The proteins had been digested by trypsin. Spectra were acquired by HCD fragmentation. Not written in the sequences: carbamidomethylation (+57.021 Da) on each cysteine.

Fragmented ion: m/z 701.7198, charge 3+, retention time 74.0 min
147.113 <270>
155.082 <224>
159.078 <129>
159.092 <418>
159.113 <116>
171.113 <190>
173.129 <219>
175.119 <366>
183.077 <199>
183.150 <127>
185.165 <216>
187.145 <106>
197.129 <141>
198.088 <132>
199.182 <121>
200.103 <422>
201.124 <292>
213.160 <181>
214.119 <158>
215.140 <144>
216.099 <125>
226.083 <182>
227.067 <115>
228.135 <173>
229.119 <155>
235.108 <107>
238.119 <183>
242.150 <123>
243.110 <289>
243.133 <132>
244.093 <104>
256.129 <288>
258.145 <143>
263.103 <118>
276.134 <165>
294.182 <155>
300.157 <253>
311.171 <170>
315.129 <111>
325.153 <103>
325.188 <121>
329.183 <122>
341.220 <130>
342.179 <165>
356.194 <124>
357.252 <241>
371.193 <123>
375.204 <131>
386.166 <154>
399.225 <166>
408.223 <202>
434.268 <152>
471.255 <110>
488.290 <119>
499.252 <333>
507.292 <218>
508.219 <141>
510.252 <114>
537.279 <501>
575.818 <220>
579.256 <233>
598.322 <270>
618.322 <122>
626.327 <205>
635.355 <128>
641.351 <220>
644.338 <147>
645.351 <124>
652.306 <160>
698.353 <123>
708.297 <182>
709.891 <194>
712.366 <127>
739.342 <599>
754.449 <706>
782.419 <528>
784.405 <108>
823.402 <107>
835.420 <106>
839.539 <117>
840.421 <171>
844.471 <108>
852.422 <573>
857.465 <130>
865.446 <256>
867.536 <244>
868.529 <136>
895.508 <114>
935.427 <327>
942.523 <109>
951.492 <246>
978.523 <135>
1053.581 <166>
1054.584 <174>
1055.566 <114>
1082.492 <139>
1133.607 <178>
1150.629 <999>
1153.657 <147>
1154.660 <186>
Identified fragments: y1 (147.113) | b2-NH3 (183.077) | b2 (200.103) | int. PGT-H2O (238.119) | int. PGT (256.129) | y2 (294.182) | int. ADL (300.157) | int. QAD (315.129) | int. VNQ (342.179) | int. NQL (356.194) | int. FQV (375.204) | b4 (386.166) | int. ADLV (399.225) | y3 (408.223) | a5 (471.255) | int. IFQV (488.290) | b5 (499.252) | y4 (507.292) | y10^2 (575.818) | b6 (598.322) | y5-NH3 (618.322) | y5 (635.355) | int. PGTIFQ (644.338) | b7 (712.366) | y6 (782.419) | b8-NH3 (823.402) | b8 (840.421) | y7 (895.508) | y9 (1053.581) | y9 iso1 (1054.584) | y10-NH3 (1133.607) | y10 (1150.629)
Hits: {"AQADLVNQLPGTIFQVNFK": "90%"}
Mods: none; Formula: C96H151N25O28; Monoisotopic mass: 2102.1160 Da; Precursor error: +10.2 ppm; Intensity explained: 35%